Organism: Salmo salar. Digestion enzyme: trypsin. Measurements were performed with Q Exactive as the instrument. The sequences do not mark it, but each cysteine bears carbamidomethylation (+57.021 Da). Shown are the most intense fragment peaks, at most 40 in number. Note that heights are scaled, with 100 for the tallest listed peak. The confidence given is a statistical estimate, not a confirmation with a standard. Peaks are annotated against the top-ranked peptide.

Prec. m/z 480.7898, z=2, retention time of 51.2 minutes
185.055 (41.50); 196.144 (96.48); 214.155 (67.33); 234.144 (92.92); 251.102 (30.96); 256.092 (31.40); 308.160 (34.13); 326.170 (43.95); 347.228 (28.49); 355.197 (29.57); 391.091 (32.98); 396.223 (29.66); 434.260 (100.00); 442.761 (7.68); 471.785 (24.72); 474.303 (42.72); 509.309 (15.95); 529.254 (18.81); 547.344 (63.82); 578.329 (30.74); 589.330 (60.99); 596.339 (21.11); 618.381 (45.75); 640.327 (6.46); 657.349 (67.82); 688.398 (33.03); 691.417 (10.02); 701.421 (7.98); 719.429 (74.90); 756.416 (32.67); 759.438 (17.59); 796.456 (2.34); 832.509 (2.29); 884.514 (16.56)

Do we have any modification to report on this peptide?
Nope.

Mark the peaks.
234.144 [y2]; 347.228 [y3]; 434.260 [y4]; 547.344 [y5]; 618.381 [y6]; 719.429 [y7]; 832.509 [y8]; 701.421 [y7-H2O]; 326.170 [b3-NH3]; 396.223 [b4-H2O]; 509.309 [b5-H2O]; 596.339 [b6-H2O]; 796.456 [b8-H2O]; 214.155 [a2]; 471.785 [precursor-H2O 2+]

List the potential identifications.
1. QITAISLSK	confident, 99%